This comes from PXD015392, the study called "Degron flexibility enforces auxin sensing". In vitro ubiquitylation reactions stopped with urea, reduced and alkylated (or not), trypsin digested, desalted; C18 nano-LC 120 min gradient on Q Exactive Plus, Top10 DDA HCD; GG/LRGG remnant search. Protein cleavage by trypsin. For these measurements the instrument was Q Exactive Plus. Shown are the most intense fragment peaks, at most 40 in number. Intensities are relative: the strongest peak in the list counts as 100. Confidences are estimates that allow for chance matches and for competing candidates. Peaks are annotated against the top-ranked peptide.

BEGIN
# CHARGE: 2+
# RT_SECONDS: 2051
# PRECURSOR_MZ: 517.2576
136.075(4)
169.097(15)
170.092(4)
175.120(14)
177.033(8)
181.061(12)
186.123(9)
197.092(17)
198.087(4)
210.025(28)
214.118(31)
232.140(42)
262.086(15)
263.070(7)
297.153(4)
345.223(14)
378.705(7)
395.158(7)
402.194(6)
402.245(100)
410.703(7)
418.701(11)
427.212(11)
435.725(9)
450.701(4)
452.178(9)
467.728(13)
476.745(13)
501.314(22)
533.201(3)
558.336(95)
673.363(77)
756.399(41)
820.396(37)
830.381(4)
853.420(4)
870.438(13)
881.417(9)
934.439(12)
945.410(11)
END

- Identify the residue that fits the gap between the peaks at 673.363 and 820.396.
  The two peaks differ by 147.033; this matches methionine (M) with oxidation, residue mass 147.035.

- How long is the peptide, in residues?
  Residues: 10.

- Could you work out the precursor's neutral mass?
  Neutral mass: 1032.501 Da; formula: (m/z − 1.00728) × 2.

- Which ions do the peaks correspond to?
  175.120,y1 +R
232.140,y2 +G
345.223,y3 +I
402.245,y4 +G
501.314,y5 +V
558.336,y6 +G
673.363,y7 +D
820.396,y8 +M[+15.9949]
410.703,y8²⁺
934.439,y9 +N
467.728,y9²⁺
214.118,b2 +VN
533.201,b5 +M[+15.9949]DG
756.399,y8-CH4SO
378.705,y8-CH4SO²⁺
870.438,y9-CH4SO
435.725,y9-CH4SO²⁺
197.092,b2-NH3
297.153,b3-CH4SO
186.123,a2
262.086,int NM[+15.9949]
263.070,int M[+15.9949]D

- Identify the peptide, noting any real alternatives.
  VNM[+15.9949]DGVGIGR
Estimated probability: 0.99

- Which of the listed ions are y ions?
  y1, y2, y3, y4, y5, y6, y7, y8 and y9.